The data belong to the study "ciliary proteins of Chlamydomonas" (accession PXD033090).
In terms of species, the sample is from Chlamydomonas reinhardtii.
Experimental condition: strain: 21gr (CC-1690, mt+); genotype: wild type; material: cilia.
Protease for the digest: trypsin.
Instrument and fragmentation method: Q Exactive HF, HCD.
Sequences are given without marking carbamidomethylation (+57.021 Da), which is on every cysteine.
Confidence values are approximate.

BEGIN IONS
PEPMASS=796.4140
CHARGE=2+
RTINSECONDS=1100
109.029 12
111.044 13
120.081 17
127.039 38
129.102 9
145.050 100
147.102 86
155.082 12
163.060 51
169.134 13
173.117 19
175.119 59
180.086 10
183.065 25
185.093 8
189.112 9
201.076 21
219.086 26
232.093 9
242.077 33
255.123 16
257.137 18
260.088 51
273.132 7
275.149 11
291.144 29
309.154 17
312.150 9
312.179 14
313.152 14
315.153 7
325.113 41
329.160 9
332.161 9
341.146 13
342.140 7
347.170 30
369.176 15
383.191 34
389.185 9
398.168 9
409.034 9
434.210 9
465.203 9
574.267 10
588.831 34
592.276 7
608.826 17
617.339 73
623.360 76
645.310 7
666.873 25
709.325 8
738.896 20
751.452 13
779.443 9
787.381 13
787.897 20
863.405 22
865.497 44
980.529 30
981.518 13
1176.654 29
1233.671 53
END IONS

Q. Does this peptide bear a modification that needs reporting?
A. No, there is none to report.

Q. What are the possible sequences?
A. DGSVGPVDNKPTLHR
Reliability: 99%

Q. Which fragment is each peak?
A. 623.36 = y5, 617.34 = y11(2+), 175.12 = y1, 1233.67 = y11, 260.09 = b3, 865.50 = y7, 588.83 = y10(2+), 242.08 = b3-H2O, 980.53 = y8, 1176.65 = y10, 666.87 = y12(2+), 787.90 = parent-NH3(2+), 738.90 = y14(2+), 608.83 = y11-NH3(2+), 369.18 = int GPVD, 312.18 = y2, 751.45 = y6, 341.15 = b4-H2O, 155.08 = int GP, 398.17 = b5-H2O, 232.09 = a3, 709.33 = b8-H2O

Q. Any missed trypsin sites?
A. Missed sites: 0.

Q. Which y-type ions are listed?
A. y1, y2, y5, y6, y7, y8, y10, y11, y12 and y14.